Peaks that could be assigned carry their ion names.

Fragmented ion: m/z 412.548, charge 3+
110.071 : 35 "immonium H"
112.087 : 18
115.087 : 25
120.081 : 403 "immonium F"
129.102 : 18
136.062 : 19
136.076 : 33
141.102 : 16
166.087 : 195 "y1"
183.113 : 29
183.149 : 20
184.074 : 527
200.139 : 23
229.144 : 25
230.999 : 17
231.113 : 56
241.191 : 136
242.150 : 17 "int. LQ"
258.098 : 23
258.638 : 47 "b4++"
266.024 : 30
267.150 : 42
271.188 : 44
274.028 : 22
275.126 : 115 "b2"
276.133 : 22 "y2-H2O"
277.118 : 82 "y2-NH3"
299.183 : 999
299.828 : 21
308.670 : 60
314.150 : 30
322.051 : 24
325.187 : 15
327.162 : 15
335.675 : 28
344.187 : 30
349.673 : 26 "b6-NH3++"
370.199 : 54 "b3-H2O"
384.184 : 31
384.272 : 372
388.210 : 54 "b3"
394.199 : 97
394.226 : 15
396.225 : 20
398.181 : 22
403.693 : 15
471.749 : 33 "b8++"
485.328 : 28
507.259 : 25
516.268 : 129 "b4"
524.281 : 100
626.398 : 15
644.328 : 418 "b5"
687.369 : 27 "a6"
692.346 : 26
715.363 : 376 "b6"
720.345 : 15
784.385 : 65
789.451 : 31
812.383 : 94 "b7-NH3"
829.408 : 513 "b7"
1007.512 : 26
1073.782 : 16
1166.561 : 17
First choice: HHLQQANIQF, almost certain, 99%
PTMs: none; Monoisotopic mass: 1234.6207 Da; Bond coverage: 8 of 9; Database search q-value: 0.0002; Source protein: Cytoplasmic dynein 1 heavy chain 1 (DYNC1H1, Q14204); Residues: 3534-3543; Residues the ladder does not order: none

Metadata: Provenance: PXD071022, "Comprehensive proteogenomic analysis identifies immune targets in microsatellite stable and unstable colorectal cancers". The sample was sourced from Homo sapiens. Sample details: material: primary tumor tissue (colon); clinical group: colorectal adenocarcinoma; extract: HLA class I peptides (W6/32 immunoprecipitation). Which protease was used? None; the peptides were measured undigested. The data come from Orbitrap Ascend.